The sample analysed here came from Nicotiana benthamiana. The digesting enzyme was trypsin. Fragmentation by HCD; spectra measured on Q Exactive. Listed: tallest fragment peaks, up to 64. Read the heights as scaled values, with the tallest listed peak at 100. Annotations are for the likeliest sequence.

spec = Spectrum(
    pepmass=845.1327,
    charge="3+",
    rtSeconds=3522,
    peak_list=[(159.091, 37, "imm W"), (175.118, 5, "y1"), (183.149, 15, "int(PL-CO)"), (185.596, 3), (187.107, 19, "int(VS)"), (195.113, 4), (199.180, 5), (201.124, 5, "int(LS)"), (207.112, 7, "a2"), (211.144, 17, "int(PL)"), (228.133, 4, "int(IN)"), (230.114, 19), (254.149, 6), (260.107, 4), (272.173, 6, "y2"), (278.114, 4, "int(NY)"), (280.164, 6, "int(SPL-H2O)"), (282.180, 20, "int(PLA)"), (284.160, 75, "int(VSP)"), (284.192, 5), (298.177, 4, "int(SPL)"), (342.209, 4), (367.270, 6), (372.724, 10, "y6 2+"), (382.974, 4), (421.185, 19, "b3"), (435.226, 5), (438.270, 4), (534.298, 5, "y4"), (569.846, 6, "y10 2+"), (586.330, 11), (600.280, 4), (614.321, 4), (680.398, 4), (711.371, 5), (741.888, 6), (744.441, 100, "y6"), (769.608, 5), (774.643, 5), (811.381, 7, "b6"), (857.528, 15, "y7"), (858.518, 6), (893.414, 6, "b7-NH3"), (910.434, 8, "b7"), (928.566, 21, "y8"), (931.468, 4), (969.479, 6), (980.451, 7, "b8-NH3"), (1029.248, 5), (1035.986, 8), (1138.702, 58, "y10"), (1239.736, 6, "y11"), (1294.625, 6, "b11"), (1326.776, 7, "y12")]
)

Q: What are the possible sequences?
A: {"SFWINYVSPLSTPLAIPLVYPR": "99%"}

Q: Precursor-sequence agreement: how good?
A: By calculation the m/z is 845.1333, which means an error of -0.7 ppm.